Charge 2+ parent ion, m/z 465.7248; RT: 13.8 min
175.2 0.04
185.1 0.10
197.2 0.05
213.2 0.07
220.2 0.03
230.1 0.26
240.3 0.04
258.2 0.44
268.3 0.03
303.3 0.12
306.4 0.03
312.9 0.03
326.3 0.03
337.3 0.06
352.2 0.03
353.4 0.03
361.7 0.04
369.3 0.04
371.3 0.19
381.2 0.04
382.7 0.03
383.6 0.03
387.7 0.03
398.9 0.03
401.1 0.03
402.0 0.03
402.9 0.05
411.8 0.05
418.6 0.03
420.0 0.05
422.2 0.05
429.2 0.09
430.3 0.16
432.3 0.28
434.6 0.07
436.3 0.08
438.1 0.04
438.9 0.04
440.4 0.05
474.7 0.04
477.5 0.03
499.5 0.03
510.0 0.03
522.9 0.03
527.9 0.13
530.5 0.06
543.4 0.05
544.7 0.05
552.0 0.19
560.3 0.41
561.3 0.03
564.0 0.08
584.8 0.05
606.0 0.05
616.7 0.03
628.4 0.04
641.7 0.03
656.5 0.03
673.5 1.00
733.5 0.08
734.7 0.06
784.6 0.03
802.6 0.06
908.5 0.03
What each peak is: {"y1": 175.2, "y3": 303.3, "y4": 432.3, "y5": 560.3, "y6": 673.5, "y7": 802.6, "b2": 258.2, "b3": 371.3, "b4": 499.5, "b5": 628.4, "y6-NH3": 656.5, "y7-H2O": 784.6, "b3-H2O": 353.4, "a2": 230.1, "y5 isotope": 561.3}
Ranking: {"(cam)-AELQEGAR": 0.50, "AE(cam)LQEGAR": 0.25}
The site of the modification is ambiguous.
Precursor neutral mass: 929.435 Da

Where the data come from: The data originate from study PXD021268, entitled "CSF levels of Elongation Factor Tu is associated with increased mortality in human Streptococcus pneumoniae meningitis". The specimen is from Homo sapiens. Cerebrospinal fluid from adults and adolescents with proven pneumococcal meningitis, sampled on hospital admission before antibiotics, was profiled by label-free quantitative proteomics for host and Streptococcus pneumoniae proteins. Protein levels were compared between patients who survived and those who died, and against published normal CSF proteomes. Recorded for this sample: material: cerebrospinal fluid; clinical group: pneumococcal meningitis; time: hospital admission, before antibiotics. Enzyme used for proteolysis: trypsin. Acquired on LTQ Orbitrap with CID. Low-resolution MS/MS; allow 0.5 m/z on fragment masses.